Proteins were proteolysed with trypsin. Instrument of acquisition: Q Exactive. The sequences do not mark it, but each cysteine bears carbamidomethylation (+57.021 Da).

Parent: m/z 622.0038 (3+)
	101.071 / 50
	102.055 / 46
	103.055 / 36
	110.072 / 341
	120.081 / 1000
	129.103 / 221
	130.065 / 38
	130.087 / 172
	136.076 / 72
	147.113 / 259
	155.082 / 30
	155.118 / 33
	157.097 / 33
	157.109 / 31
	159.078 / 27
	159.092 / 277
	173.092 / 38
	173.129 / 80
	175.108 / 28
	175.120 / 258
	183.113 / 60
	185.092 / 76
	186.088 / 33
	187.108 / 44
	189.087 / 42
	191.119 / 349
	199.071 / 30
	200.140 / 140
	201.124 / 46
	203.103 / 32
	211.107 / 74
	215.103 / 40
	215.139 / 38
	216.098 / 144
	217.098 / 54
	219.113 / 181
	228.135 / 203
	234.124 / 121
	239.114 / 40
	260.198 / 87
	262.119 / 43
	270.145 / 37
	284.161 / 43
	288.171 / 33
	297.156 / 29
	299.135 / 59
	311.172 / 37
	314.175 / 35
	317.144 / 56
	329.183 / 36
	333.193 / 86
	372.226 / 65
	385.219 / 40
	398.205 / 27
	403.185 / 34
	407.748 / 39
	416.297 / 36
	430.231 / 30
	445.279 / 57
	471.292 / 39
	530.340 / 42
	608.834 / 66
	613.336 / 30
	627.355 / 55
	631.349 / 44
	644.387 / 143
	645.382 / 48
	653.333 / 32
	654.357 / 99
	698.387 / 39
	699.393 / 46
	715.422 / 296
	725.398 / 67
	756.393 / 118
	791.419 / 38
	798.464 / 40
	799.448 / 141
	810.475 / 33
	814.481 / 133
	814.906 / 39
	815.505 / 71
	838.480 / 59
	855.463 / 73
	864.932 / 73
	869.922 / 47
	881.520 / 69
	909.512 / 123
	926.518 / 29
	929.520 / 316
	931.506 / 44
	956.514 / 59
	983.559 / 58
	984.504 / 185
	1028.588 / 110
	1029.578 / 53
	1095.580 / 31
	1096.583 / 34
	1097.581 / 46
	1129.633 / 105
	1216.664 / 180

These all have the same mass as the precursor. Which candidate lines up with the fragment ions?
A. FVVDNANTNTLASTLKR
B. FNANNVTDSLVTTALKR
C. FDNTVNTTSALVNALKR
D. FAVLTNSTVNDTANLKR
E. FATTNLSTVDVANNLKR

FATTNLSTVDVANNLKR, choice E.

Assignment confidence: 0.99
Fragment assignments:
- imm(F), 120.08
- y1-H2O, 157.11
- y1, 175.12
- a2, 191.12
- y3-NH3^2+, 200.14
- b2, 219.11
- int TTN-H2O, 299.14
- int TNL-H2O, 311.17
- int TTN, 317.14
- int TNL, 329.18
- int STVD, 403.19
- y7^2+, 407.75
- y3, 416.30
- int TTNL, 430.23
- y4, 530.34
- y11^2+, 608.83
- y5-NH3, 627.36
- y5, 644.39
- y6-NH3, 698.39
- y6, 715.42
- y7, 814.48
- y8, 929.52
- y9, 1028.59
- y10, 1129.63
- y11, 1216.66